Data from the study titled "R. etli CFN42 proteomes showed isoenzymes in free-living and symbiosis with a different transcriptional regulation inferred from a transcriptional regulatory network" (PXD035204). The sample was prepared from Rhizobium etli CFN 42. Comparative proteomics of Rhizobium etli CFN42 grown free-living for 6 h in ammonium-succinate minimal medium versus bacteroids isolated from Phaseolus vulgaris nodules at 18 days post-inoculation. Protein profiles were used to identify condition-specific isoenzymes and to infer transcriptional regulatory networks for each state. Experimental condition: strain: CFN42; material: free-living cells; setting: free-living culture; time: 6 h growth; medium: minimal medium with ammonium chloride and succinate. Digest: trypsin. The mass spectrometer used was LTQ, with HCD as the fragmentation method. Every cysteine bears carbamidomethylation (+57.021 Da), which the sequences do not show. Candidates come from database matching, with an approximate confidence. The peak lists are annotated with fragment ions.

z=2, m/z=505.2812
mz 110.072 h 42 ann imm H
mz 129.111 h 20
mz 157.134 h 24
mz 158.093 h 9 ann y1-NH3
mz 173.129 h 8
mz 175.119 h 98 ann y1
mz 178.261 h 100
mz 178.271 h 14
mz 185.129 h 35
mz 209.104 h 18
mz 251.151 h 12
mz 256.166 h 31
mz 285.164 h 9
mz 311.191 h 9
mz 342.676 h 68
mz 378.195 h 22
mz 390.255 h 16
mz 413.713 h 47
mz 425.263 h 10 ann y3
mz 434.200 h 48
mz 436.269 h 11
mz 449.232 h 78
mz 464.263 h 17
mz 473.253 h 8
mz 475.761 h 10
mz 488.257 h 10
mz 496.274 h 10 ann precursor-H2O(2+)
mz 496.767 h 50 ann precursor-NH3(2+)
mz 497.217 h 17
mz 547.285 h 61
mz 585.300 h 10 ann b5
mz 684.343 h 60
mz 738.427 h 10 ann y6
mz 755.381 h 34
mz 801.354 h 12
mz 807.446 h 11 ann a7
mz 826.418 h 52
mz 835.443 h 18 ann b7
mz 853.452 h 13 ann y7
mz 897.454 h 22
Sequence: RDLAELHR (95%)
Chemical formula: C42H72N16O13; Calculated mass: 1008.5465 Da; Error: +1.4 ppm; Explained intensity: 24%; Bond coverage: 4 of 7; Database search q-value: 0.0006; Source protein: Isoprenyl transferase (uppS, Q2K8Y3); Precursor neutral mass: 1008.548 Da; Order not fixed by the main ion series: L3-E5, L6-H7
Probably mixed in: IAAAHLSGDR [z=2] - b2 185.129, b3 256.166, y4 434.200, b5 464.263, y5 547.285, y6 684.343, y7 755.381, y8 826.418, y9 897.454